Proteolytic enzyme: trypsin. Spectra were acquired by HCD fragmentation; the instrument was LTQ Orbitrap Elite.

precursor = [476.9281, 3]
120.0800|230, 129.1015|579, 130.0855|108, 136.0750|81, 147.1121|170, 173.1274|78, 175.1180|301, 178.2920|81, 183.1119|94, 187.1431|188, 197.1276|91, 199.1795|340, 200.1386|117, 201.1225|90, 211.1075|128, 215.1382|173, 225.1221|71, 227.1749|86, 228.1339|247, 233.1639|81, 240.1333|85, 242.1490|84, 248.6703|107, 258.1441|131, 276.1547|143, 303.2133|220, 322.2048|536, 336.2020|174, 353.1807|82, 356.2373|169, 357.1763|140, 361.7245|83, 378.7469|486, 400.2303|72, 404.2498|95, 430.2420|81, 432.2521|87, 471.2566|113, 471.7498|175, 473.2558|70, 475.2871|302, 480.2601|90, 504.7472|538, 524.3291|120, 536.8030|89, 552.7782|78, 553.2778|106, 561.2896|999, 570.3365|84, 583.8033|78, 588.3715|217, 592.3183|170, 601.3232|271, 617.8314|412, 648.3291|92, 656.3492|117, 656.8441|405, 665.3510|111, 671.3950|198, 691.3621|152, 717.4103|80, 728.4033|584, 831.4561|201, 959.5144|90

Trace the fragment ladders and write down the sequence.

Taking the precursor at m/z 476.9281 with its charge of 3+, we get a neutral mass of 1427.762 Da.

y ladder as read from the C-terminus, with water plus a proton (19.018) as the base:
y1 147.1121: +128.0943 = K
y2 276.1547: +129.0426 = E
y3 404.2498: +128.0951 = K
y4 475.2871: +71.0373 = A
y5 588.3715: +113.0844 = L/I
y6 717.4103: +129.0388 = E
y7 831.4561: +114.0458 = N
y8 959.5144: +128.0583 = Q
What remains between the final y ion and the whole peptide (MH+)? 469.26 = an unread stretch

Starting from a proton (1.007), the b series reads from the N-terminus:
b2 228.1339: +227.1266 = tentatively A + R, or L/I + N, or Q + V, order unknown
b3 357.1763: +129.0424 = E

Given the precursor mass, the b ion at 357.1763 and the y ion at 959.5144 break bonds that are 113.09 apart: L/I

These steps get as far as [gap 227.1266]ELQNELAKEK, leaving the gaps open. L is written for L/I.

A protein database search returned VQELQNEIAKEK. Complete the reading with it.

227.1266 Da is VQ, whose residues add up to 227.127.
Peptide mass: 1427.762 Da (calculated).

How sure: 99%
Peak labels:
m/z 147.1121: y1+
m/z 276.1547: y2+
m/z 404.2498: y3+
m/z 475.2871: y4+
m/z 588.3715: y5+
m/z 717.4103: y6+
m/z 831.4561: y7+
m/z 959.5144: y8+
m/z 480.2601: y8++
m/z 536.8030: y9++
m/z 601.3232: y10++
m/z 665.3510: y11++
m/z 228.1339: b2+
m/z 357.1763: b3+
m/z 129.1015: y1-H2O+
m/z 130.0855: y1-NH3+
m/z 258.1441: y2-H2O+
m/z 471.7498: y8-NH3++
m/z 592.3183: y10-H2O++
m/z 656.3492: y11-H2O++
m/z 656.8441: y11-NH3++
m/z 211.1075: b2-NH3+
m/z 200.1386: a2+
m/z 471.2566: precursor-NH3+++